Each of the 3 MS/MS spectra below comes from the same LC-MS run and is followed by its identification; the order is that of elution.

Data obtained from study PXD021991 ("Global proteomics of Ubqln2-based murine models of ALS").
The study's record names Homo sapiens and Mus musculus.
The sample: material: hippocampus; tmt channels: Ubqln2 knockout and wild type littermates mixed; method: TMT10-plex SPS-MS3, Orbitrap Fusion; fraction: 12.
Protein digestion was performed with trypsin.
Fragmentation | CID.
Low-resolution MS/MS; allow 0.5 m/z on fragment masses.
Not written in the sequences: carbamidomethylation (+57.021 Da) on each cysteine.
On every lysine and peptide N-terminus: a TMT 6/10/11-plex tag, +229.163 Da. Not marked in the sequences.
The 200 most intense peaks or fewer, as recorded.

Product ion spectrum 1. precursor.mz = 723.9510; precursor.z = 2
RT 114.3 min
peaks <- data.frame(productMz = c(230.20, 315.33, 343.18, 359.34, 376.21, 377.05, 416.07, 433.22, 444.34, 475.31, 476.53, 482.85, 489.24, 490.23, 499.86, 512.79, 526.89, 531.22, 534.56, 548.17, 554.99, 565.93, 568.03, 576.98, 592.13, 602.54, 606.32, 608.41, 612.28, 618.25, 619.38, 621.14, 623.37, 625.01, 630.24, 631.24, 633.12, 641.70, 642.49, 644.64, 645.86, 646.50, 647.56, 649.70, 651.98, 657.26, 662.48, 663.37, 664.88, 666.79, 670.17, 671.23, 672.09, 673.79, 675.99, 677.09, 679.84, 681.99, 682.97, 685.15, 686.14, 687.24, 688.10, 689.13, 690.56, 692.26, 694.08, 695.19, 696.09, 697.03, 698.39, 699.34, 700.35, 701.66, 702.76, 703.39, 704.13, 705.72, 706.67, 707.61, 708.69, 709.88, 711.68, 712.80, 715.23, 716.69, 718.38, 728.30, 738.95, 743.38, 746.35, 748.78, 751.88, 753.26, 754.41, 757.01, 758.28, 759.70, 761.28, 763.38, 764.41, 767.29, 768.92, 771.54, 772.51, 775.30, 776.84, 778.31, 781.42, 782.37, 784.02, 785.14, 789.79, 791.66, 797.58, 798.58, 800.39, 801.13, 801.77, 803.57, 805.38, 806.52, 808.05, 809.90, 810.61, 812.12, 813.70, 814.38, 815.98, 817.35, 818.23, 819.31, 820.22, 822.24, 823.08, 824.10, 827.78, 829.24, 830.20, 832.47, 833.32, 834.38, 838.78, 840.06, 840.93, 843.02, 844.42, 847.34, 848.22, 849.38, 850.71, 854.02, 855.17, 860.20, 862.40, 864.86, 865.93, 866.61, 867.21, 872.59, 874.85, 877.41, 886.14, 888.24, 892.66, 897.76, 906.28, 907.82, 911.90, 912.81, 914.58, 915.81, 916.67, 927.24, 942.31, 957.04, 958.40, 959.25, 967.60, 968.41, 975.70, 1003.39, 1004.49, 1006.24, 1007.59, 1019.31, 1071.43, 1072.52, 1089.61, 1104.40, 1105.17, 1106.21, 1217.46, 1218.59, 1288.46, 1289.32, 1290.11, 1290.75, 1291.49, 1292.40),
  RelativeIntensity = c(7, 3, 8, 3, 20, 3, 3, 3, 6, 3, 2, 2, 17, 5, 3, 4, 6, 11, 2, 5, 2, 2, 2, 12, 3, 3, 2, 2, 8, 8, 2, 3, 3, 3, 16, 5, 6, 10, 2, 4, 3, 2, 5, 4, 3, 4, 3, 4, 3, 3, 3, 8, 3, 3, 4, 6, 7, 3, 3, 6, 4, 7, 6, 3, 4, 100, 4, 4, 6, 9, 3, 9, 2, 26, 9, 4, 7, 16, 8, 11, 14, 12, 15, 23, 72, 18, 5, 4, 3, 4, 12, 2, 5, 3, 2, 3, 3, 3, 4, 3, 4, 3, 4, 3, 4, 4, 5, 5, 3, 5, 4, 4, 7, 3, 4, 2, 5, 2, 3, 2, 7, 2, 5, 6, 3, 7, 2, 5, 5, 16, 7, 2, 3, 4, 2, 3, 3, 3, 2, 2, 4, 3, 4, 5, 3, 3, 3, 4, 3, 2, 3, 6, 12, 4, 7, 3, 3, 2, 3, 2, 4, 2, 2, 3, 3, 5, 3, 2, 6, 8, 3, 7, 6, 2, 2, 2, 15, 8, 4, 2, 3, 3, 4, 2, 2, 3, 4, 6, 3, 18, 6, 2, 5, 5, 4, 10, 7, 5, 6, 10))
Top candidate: LTSVAQELK [99%]
Modifications: only the fixed ones
Formula: C59[13C]8H117N13[15N]2O19
Theoretical neutral mass: 1445.8859 Da
Peak labels: b1 = 343.18, y1 = 376.21, y1 isotope = 377.05, y2 = 489.24, y2 isotope = 490.23, b3 = 531.22, b4-H2O = 612.28, y3 = 618.25, y3 isotope = 619.38, b4 = 630.24, b4 isotope = 631.24, p-H2O++ = 715.23, y4-H2O = 728.30, y4 = 746.35, y5 = 817.35, y5 isotope = 818.23, b7 = 958.40, b7 isotope = 959.25, y8 = 1104.40

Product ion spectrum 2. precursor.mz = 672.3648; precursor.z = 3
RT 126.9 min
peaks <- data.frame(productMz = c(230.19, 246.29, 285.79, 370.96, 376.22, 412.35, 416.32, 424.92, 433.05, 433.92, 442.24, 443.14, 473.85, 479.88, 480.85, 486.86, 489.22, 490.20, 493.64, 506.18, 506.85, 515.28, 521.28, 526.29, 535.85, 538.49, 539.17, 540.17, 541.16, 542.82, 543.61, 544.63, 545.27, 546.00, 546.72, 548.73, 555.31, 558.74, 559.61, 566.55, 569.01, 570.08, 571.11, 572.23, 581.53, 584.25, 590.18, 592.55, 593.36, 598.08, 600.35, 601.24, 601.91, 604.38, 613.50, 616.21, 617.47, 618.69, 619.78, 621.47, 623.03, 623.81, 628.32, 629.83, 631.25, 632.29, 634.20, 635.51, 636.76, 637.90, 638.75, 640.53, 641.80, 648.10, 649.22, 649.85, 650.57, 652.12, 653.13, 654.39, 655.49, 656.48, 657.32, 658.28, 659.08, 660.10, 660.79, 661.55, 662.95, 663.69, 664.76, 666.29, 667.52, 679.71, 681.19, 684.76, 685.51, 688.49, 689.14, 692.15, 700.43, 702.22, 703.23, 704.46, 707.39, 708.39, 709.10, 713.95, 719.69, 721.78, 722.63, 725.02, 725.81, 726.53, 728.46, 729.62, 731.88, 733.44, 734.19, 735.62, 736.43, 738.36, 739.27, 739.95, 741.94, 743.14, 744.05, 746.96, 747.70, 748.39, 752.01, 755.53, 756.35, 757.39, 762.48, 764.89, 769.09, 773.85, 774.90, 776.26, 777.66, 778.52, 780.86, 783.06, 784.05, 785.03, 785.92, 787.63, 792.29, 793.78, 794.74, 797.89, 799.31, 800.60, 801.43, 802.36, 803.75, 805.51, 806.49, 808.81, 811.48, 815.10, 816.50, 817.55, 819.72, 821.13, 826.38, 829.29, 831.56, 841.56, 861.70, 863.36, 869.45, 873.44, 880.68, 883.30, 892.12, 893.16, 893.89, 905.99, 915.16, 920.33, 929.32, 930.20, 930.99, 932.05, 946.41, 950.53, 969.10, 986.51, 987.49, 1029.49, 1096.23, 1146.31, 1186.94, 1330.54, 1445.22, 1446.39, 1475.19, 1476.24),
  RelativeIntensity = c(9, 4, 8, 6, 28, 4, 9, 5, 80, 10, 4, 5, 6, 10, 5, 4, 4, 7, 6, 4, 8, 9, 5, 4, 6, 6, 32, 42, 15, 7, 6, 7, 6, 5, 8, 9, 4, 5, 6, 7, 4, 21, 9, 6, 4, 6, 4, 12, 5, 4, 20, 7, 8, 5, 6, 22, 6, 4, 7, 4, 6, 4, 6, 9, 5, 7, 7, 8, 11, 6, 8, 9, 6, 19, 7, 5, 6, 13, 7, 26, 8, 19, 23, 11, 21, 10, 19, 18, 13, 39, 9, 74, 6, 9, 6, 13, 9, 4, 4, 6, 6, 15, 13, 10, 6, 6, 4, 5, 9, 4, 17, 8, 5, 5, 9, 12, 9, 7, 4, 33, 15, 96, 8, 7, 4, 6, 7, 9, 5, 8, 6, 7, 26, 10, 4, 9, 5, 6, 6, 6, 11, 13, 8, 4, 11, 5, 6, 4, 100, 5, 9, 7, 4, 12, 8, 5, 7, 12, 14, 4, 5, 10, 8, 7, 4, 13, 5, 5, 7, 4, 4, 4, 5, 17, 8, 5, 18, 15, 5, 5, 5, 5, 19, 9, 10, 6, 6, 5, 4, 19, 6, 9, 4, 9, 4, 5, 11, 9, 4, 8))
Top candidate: WLASEGICIADHGK [99%]
Modifications: only the fixed ones
Formula: C84[13C]8H145N21[15N]2O25S
Theoretical neutral mass: 2014.0712 Da
Peak labels: y3++ = 285.79, y1 = 376.22, y2 = 433.05, y2 isotope = 433.92, y7++ = 515.28, b3 or y9++ = 600.35, y5-H2O = 738.36, y5-H2O isotope = 739.27, y5 = 756.35, y5 isotope = 757.39, b12++ = 792.29, y13++ = 800.60, y6 = 869.45, b6 = 873.44, b7 = 986.51, b7 isotope = 987.49, y7 = 1029.49

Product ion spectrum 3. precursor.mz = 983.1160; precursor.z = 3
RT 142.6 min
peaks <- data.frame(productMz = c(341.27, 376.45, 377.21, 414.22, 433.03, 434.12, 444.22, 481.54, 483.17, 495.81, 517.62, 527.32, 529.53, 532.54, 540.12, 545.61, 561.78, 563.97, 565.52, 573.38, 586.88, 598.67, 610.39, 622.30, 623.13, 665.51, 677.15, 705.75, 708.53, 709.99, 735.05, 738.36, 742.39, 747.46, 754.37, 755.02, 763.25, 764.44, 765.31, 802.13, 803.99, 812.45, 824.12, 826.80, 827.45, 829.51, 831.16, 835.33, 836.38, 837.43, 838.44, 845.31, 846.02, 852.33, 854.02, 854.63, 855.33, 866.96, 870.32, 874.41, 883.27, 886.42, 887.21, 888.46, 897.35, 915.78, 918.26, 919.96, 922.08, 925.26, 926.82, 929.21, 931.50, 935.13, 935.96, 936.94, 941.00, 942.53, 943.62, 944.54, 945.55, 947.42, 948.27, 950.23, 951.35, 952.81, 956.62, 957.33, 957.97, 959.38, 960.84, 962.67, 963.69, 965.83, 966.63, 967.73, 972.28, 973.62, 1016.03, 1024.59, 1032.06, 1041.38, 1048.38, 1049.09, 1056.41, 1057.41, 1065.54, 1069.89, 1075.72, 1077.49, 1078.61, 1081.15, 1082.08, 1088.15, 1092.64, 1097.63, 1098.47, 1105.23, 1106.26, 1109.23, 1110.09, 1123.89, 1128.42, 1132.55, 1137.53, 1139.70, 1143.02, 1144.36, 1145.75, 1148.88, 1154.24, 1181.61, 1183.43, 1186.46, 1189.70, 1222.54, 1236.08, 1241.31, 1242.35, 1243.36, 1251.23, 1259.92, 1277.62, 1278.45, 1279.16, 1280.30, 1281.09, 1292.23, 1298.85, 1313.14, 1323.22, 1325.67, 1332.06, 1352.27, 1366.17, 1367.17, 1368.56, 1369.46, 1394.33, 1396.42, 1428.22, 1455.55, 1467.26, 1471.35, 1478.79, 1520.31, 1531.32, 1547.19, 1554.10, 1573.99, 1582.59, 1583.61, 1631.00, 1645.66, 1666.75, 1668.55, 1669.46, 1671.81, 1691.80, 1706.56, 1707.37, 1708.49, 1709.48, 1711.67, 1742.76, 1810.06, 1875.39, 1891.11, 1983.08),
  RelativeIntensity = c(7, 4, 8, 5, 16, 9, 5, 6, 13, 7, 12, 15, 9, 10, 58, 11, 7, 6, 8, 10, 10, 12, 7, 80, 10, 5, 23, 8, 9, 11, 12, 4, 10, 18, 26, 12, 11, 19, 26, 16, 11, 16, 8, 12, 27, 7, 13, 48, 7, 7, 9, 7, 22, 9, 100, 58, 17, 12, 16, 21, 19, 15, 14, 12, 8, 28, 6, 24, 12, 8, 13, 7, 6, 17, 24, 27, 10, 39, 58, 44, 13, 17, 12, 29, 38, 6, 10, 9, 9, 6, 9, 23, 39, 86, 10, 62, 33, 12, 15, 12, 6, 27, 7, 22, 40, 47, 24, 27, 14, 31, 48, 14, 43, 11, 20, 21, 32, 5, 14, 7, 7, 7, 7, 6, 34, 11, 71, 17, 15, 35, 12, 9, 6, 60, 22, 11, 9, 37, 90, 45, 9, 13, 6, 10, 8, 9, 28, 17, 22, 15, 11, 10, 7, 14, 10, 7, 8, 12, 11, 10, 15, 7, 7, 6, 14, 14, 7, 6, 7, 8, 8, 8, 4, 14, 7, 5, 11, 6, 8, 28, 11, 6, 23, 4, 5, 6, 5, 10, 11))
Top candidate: YTPYPNLYPDQSPSEDWTMEER [90%]
Modifications: only the fixed ones
Formula: C129[13C]4H188N29[15N]O44S
Theoretical neutral mass: 2946.3221 Da
Peak labels: y3 = 433.03, b3-H2O = 573.38, y5 = 665.51, b4 = 754.37, b12++ = 835.33, y14++ = 854.02, b6-H2O = 947.42, b6-H2O isotope = 948.27, y17++ or b16++ = 1049.09, b7 = 1078.61, y18++ = 1097.63, y21++ = 1278.45, y14 = 1706.56, y14 isotope = 1707.37